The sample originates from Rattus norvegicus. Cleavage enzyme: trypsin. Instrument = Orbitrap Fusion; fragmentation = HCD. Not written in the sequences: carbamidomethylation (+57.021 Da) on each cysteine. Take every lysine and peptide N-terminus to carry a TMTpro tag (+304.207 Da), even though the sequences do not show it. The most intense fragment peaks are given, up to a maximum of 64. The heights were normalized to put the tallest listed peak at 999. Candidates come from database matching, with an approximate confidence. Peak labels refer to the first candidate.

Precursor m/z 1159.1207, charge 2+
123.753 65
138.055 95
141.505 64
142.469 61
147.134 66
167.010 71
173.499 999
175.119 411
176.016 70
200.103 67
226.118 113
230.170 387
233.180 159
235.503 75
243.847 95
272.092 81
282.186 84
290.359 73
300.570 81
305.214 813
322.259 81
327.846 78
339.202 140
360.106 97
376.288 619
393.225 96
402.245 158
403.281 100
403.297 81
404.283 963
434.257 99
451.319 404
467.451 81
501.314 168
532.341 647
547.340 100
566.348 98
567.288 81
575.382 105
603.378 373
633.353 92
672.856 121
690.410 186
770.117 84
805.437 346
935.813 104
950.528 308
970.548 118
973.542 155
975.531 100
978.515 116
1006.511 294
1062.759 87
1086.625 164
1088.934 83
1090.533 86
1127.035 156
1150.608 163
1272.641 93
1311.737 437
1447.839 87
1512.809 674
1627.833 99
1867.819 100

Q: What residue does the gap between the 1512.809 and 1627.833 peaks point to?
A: The distance between the peaks is 115.024, which fits the residue mass of aspartate (D), 115.027.

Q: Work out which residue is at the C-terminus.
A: R, arginine.

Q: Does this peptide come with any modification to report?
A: Modifications to report: none.

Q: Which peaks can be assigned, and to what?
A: 175.119 y1 +R; 402.245 y3 +QV; 501.314 y4 +V; 973.542 y9; 1086.625 y10 +L; 1311.737 y12 +PQ; 1512.809 y15 +GGS; 1627.833 y16 +D; 404.283 b1 +V; 532.341 b2 +Q; 603.378 b3 +A; 690.410 b4 +S; 805.437 b5 +D; 1006.511 b8 +GGS; 376.288 a1; 575.382 a3; 978.515 a8; 1150.608 precursor-NH3(2+); 200.103 QA internal; 226.118 PQ internal; 339.202 PQL internal; 305.214 intact tag

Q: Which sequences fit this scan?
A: VQASDGGSPQLSSNALVQVR
Probability correct: 0.99